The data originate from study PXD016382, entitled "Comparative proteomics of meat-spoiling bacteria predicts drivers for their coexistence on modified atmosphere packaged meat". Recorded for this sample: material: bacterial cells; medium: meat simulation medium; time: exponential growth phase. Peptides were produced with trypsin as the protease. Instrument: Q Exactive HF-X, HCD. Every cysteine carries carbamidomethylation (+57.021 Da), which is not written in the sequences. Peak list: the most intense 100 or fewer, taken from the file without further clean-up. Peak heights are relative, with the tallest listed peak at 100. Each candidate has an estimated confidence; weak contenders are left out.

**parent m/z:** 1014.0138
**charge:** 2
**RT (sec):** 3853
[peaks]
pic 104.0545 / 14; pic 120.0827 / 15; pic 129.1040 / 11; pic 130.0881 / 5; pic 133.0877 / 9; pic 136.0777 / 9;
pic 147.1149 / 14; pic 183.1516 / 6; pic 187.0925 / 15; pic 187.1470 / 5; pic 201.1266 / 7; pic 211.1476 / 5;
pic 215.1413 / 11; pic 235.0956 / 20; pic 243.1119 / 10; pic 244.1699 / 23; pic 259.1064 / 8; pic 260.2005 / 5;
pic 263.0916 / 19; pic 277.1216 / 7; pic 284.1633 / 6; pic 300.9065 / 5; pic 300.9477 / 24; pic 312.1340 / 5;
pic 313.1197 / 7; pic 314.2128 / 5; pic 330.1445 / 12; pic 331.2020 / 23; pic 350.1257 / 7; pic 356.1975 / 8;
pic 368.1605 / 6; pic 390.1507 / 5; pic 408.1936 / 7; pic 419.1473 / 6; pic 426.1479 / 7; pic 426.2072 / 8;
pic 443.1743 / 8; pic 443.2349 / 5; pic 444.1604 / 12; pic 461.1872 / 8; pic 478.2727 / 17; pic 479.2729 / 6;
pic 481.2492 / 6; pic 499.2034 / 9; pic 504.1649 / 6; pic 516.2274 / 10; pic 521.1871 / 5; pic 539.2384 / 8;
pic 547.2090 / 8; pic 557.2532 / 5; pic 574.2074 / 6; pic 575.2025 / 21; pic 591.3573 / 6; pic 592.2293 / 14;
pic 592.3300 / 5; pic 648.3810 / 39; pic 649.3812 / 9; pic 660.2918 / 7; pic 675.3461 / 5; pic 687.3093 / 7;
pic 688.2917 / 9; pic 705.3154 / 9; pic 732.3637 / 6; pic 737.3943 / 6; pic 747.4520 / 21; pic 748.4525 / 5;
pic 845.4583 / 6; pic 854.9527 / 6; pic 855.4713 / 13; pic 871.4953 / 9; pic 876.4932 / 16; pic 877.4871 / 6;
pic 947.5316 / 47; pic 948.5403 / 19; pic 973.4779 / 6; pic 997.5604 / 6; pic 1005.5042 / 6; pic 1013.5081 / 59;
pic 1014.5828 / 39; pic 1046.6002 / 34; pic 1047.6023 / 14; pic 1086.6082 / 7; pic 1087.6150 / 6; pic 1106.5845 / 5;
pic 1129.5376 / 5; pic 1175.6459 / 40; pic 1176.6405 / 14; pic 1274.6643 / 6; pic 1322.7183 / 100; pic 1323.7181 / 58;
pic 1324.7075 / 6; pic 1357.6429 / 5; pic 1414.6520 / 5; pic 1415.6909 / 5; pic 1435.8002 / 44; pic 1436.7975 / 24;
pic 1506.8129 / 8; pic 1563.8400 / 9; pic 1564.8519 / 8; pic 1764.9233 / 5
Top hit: MMSNGAIFEVAEVGIFSPK 99%
Monoisotopic mass: 2025.9904 Da
Intensity explained: 61%
Bond coverage: 16 of 18
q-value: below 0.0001
Protein match: Elongation factor 4 (lepA, A0A2R7ZZX2)
Residues: 234-252
Protein's organism: Carnobacterium divergens
Neutral mass: 2026.013 Da
Peak assignments: y12 (1322.7183) | y12 isotope (1323.7181) | y9 (947.5316) | y13 (1435.8002) | y11 (1175.6459) | y6 (648.3810) | y10 (1046.6002) | y13 isotope (1436.7975) | y2 (244.1699) | y3 (331.2020) | b6-NH3 (575.2025) | y7 (747.4520) | a2 (235.0956) | b2 (263.0916) | y9 isotope (948.5403) | y4 (478.2727) | y8 (876.4932) | immonium F (120.0827) | y11 isotope (1176.6405) | immonium M (104.0545) | y10 isotope (1047.6023) | b6 (592.2293) | y1 (147.1149) | internal SNGA (330.1445) | y1-H2O (129.1040) | internal NGA (243.1119) | b7-NH3 (688.2917) | b7 (705.3154) | y6 isotope (649.3812) | internal SNG (259.1064) | internal NGAI (356.1975) | internal FE (277.1216) | b3 (350.1257) | b7-H2O (687.3093) | b5-NH3 (504.1649) | y4 isotope (479.2729) | y5 (591.3573) | precursor-NH3++ (1005.5042) | internal MSNG (390.1507) | y1-NH3 (130.0881) | y7 isotope (748.4525) | b5 (521.1871)